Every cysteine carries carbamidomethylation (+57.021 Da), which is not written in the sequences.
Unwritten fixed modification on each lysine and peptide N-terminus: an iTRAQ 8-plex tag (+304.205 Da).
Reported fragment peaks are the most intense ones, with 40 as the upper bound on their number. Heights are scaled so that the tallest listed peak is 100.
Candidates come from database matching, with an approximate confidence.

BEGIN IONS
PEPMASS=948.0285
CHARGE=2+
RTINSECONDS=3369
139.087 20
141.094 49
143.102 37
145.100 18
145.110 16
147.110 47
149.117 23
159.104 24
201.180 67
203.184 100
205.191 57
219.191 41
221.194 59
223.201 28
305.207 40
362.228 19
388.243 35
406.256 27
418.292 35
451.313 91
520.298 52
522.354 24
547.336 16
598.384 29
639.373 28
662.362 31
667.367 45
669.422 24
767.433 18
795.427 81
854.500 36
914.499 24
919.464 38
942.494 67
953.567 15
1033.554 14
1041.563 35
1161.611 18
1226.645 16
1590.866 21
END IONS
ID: TNFQFVGQAFK - 0.99
PTMs: only the fixed ones
Precursor mass error: -7.3 ppm
Matched intensity: 40%
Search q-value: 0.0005
Annotation: 406.26 b1, 451.31 y1, 520.30 b2, 598.38 y2, 639.37 a3, 667.37 b3, 669.42 y3, 767.43 a4, 795.43 b4, 854.50 y5, 914.50 a5, 942.49 b5, 953.57 y6, 1041.56 b6, 1226.65 b8

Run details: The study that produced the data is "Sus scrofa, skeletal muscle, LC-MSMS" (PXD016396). Sample: Sus scrofa domesticus. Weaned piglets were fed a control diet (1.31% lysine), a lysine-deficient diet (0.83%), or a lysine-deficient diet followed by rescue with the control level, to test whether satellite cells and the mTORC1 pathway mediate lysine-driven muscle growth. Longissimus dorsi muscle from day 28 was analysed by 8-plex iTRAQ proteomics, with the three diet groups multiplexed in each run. Muscle lysed in SDS/urea buffer with PMSF, reduced with TCEP, alkylated with iodoacetamide, trypsin digested, iTRAQ 8-plex labelled, pooled and fractionated; nano-LC-MS/MS on an Orbitrap instrument. Enzyme used for proteolysis: trypsin. Fragmentation by HCD; spectra measured on Orbitrap Fusion.